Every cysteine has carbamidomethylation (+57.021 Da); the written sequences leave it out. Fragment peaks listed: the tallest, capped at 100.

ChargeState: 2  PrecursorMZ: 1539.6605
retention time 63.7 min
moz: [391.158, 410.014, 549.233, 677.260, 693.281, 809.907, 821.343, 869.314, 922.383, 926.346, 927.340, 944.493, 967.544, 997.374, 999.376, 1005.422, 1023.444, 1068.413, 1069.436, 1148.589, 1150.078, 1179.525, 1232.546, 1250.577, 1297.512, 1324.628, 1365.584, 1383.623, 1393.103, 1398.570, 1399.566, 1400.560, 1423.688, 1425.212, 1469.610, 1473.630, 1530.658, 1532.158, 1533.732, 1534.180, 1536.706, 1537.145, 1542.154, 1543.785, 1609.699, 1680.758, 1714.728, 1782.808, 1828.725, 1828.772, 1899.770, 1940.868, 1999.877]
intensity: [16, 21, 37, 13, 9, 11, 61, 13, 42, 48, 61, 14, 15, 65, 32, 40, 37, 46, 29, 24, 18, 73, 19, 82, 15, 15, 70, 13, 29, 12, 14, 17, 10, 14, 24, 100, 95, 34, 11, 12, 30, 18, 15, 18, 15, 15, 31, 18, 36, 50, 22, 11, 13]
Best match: FENSAGSGATTGVADPFATSAAAAGDDDDLYN
ID confidence: very strong
Alternative assignments: none in contention
Formula: C129H188N34O54
Calculated monoisotopic mass: 3077.3010 Da
Mass error: +1.8 ppm
Explained intensity: 58%
Neutral mass: 3077.306 Da
Peak labels: b(3) 391.158, b(5) 549.233, b(7) 693.281, b(9) 821.343, y(7) 869.314, b(10) 922.383, y(8) 926.346, y(9) 997.374, b(11)-H2O 1005.422, b(11) 1023.444, y(10) 1068.413, b(13) 1179.525, b(14)-H2O 1232.546, b(14) 1250.577, y(13) 1297.512, b(15) 1365.584, y(14) 1398.570, y(14) isotope 1399.566, y(14) 2nd isotope 1400.560, y(15) 1469.610, precursor-H2O^2 1530.658, b(17) 1609.699, b(18) 1680.758, y(18) 1828.772, y(19) 1899.770

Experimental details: The biological material was derived from Arabidopsis thaliana. Sample conditions: extract: IgG bead affinity purification, in-gel tryptic digest. Digest: trypsin. Recorded on maXis.